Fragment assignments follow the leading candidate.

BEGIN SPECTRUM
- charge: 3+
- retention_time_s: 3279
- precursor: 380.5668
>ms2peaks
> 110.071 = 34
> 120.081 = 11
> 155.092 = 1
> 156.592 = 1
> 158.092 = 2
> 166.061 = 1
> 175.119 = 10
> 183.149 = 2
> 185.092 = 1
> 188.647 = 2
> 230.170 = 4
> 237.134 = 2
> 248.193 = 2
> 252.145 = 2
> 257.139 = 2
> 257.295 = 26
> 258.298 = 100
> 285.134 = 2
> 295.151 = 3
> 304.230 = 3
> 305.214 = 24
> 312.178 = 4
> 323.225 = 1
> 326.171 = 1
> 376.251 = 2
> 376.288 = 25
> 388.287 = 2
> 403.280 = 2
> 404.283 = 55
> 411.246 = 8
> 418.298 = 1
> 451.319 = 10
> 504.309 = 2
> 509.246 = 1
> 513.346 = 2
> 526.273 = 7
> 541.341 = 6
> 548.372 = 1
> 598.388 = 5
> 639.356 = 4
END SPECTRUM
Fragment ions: immonium H (110.071) | y2^2 (156.592) | y1-NH3 (158.092) | y1 (175.119) | internal VH (237.134) | y2-NH3 (295.151) | intact tag (305.214) | y2 (312.178) | internal PLD (326.171) | a1 (376.288) | b1 (404.283) | y3 (411.246) | y4-NH3 (509.246) | y4 (526.273) | y5 (639.356)
Peptide call: [TMTpro]-VPLDVHR
How sure: almost certain
Next best: -
Backbone bonds with an ion: 6 of 6
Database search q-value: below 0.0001
Taxon: Mus musculus
Neutral mass: 1138.679 Da
Order taken from the database: none

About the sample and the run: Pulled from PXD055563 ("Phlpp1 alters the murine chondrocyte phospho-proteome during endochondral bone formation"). The material is from Mus musculus. Recorded for this sample: material: chondrocytes; extract: total protein (unenriched); fraction: 05. Proteins were subjected to digestion with trypsin. MS used: Orbitrap Fusion Lumos.